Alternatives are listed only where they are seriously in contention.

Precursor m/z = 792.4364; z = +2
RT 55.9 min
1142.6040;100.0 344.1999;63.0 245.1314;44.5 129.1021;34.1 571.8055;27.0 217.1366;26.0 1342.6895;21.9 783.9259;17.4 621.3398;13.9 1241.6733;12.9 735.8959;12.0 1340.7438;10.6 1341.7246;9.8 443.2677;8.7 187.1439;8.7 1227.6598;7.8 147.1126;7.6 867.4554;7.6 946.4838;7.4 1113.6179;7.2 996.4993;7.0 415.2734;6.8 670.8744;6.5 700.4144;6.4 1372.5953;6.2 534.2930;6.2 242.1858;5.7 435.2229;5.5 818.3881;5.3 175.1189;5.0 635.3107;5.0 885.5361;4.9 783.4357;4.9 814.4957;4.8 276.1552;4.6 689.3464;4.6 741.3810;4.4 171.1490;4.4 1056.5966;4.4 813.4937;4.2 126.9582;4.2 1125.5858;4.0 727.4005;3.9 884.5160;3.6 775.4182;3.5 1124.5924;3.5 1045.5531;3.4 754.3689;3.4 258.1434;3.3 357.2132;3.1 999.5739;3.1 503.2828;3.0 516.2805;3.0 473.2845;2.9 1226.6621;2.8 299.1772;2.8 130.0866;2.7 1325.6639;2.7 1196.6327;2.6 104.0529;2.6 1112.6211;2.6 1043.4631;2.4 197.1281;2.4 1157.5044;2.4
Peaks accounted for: y1 at 175.12, y7 at 814.50, y8 at 885.54, y8^2+ at 443.27, y9 at 999.57, y10 at 1056.60, y11 at 1113.62, y12 at 1227.66, y13 at 1342.69, y14^2+ at 735.90, b2 at 242.19, b3 at 357.21, y13-17 at 1325.66, prec-18^2+ at 783.44, prec-17^2+ at 783.93
Rank 1: LKDNGGNAINLDALR, strong, 90%
Mods: none; Elemental formula: C66H114N22O23; Precursor mass error: +9.8 ppm; Explained intensity: 18%; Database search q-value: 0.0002; From protein: Uncharacterized protein (HMPREF2531_01032, A0A139LR54); Species: Bacteroides intestinalis; Order not fixed by the main ion series: I9-L14

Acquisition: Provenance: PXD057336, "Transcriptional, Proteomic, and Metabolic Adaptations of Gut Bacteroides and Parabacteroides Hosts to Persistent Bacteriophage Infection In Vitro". The protease used was trypsin. Fragmentation was carried out by HCD, with Orbitrap Exploris 480 as the instrument.